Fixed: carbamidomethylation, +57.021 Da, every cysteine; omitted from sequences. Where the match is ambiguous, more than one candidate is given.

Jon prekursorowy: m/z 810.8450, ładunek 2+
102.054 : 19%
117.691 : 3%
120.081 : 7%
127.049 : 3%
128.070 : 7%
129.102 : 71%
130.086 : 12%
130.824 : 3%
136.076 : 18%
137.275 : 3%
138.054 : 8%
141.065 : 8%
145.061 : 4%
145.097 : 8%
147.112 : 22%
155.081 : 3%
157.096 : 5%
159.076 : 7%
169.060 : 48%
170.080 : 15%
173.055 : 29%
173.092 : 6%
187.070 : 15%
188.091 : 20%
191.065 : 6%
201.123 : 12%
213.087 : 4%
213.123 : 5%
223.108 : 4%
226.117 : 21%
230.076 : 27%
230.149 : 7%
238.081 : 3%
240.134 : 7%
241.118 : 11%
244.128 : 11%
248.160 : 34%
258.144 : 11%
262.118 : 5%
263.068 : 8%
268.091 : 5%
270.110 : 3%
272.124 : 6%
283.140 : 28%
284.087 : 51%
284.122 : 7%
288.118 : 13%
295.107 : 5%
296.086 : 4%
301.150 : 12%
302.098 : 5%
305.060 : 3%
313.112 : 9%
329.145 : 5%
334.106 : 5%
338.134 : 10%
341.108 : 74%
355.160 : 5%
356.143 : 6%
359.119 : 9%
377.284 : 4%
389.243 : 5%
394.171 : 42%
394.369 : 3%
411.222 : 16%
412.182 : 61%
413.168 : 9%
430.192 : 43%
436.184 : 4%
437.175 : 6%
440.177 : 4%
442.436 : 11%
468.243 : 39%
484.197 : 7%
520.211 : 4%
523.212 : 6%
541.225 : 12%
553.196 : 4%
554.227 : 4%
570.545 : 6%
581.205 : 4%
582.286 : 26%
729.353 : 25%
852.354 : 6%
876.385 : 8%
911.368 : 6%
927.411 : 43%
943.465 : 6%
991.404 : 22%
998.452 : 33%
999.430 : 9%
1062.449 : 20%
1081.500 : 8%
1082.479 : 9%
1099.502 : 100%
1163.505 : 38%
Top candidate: EGDGVTADM(ox)FNGYTK (confidence 99%)
Chemical formula: C68H101N17O27S
Monoisotopic mass: 1619.6774 Da
Matched intensity: 66%
Source protein: Ferritin/DPS domain-containing protein (HMPREF9195_00594, A0AA87NTL7)
Residues whose order the peaks leave open: E1-G2
Ion assignments: 147.11 = y1 | 248.16 = y2 | 411.22 = y3 | 468.24 = y4 | 582.29 = y5 | 729.35 = y6 | 876.39 = y7 | 991.40 = y8 | 1062.45 = y9 | 1163.51 = y10 | 187.07 = b2 | 302.10 = b3 | 359.12 = b4 | 129.10 = y1-H2O | 130.09 = y1-NH3 | 230.15 = y2-H2O | 927.41 = y8-CH4SO | 998.45 = y9-CH4SO | 523.21 = y9-NH3++ | 1099.50 = y10-CH4SO | 169.06 = b2-H2O | 284.09 = b3-H2O | 341.11 = b4-H2O | 440.18 = b5-H2O | 541.23 = b6-H2O | 102.05 = a1 | 159.08 = a2 | 145.06 = internal-GD-CO | 145.10 = internal-TA-CO | 155.08 = internal-TA-H2O | 157.10 = internal-GV | 173.06 = internal-GD | 173.09 = internal-TA | 201.12 = internal-VT | 230.08 = internal-GDG | 240.13 = internal-GVT-H2O | 258.14 = internal-GVT | 262.12 = internal-FN | 263.07 = internal-DM(ox) | 272.12 = internal-DGV | 288.12 = internal-TAD | 295.11 = internal-M(ox)F | 329.15 = internal-GDGV | 334.11 = internal-ADM(ox) | 436.18 = internal-NGYT | 120.08 = immonium F | 136.08 = immonium Y

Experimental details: Sample conditions: material: cell pellet. The protein sample was treated with trypsin for digestion. Measurements were performed with Q Exactive as the instrument.